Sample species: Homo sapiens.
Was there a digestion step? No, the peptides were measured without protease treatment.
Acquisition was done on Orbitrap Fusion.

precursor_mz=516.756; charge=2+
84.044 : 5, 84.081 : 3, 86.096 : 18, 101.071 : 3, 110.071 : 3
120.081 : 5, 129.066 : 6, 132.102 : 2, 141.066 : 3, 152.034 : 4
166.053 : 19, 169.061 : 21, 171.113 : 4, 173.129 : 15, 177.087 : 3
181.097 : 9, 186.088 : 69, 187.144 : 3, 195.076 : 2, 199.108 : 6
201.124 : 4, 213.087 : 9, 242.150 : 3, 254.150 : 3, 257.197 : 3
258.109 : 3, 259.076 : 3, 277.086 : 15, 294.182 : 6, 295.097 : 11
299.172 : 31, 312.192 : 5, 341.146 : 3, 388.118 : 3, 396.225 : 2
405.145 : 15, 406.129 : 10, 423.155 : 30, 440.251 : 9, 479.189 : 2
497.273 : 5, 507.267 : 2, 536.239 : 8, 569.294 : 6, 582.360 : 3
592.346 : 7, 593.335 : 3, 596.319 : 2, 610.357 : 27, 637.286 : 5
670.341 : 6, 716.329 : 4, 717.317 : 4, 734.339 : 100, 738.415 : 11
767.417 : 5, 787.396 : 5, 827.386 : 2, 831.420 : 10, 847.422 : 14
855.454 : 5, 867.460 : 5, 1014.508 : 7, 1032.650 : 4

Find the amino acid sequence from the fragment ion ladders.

For the precursor at m/z 516.756 in charge state 2+, the neutral mass is 1031.497 Da.

y-ion ladder, read starting at the C-terminus, from H2O plus a proton (19.018):
y1 166.053: +147.035 = M(+15.99)
y2 295.097: +129.044 = E
y3 423.155: +128.058 = Q
y4 536.239: +113.084 = L/I
y5 637.286: +101.047 = T
y6 734.339: +97.053 = P
y7 847.422: +113.083 = L/I
The gap from the last y ion to the whole peptide (MH+) is 185.08, which corresponds to possibly A + N, or G + Q

Reading the b ions from the N-terminus, with a proton (1.007) as the start:
b2 186.088: +185.081 = possibly A + N, or G + Q
b3 299.172: +113.084 = L/I
b4 396.225: +97.053 = P
b5 497.273: +101.048 = T
b6 610.357: +113.084 = L/I
b7 738.415: +128.058 = Q
b8 867.460: +129.045 = E
End of the b ladder to MH+ - H2O: 147.03 = M(+15.99)

These singly charged ions give only part of the sequence: <185.081>LPTLQEM(ox). I and L are not distinguished.

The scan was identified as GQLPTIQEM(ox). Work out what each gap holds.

185.081 = GQ (calculated 185.080)
Peptide mass: 1031.496 Da (calculated).

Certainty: 99%
Labelled peaks: 84.044: Imm-E-H2O, 86.096: Imm-L/I, 101.071: Imm-Q, 166.053: y1, 169.061: b2-NH3, 171.113: internal PT-CO, 181.097: internal PT-H2O, 186.088: b2, 199.108: internal PT, 242.150: internal QL, 258.109: internal QE, 277.086: y2-H2O, 294.182: internal LPT-H2O, 295.097: y2, 299.172: b3, 312.192: internal LPT, 396.225: b4, 405.145: y3-H2O, 406.129: y3-NH3, 423.155: y3, 440.251: internal QLPT, 497.273: b5, 536.239: y4, 569.294: internal PTIQE, 582.360: a6, 592.346: b6-H2O, 593.335: b6-NH3, 610.357: b6, 637.286: y5, 670.341: y6-CH4SO, 716.329: y6-H2O, 717.317: y6-NH3, 734.339: y6, 738.415: b7, 847.422: y7, 867.460: b8